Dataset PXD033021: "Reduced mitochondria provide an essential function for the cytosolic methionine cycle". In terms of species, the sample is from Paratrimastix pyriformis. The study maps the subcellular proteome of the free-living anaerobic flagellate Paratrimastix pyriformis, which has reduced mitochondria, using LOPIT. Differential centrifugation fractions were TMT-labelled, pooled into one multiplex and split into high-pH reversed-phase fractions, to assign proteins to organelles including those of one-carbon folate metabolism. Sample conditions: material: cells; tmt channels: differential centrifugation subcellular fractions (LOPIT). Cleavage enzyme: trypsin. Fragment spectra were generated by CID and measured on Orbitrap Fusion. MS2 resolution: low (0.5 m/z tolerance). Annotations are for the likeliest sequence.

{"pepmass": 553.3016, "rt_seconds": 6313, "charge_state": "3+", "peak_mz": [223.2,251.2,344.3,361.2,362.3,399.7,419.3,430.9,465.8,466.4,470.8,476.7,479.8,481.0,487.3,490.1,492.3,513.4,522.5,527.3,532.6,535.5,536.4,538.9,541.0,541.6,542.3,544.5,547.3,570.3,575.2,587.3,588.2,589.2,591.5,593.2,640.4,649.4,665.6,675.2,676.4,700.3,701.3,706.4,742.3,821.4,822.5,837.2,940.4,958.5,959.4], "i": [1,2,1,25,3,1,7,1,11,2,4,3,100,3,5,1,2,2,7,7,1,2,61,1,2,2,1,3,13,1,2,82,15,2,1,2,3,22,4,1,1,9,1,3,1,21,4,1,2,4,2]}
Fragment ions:
361.2 y2+
587.3 y4+
700.3 y5+
419.3 y6++
476.7 y7++
492.3 b2+
706.4 b4+
821.4 b5+
958.5 b6+
479.8 b6++
536.4 b7++
649.4 b9++
470.8 b6-H2O++
527.3 b7-H2O++
640.4 b9-H2O++
547.3 precursor-H2O+++
362.3 y2+ isotope
588.2 y4+ isotope
701.3 y5+ isotope
822.5 b5+ isotope
959.4 b6+ isotope
Rank 1: (+229.16)-YVTLDHIPEWR (prob. 99%)
Mods: a TMT 6/10/11-plex tag on the N-terminus; Elemental formula: C75[13C]4H117N18[15N]O20; Monoisotopic mass: 1656.8827 Da; Error: +0.2 ppm; Bond coverage: 6 of 10; Organism: Paratrimastix pyriformis; Measured neutral mass: 1656.883 Da; Order taken from the database: Y1-V2, T3-L4, P8-E9, W10-R11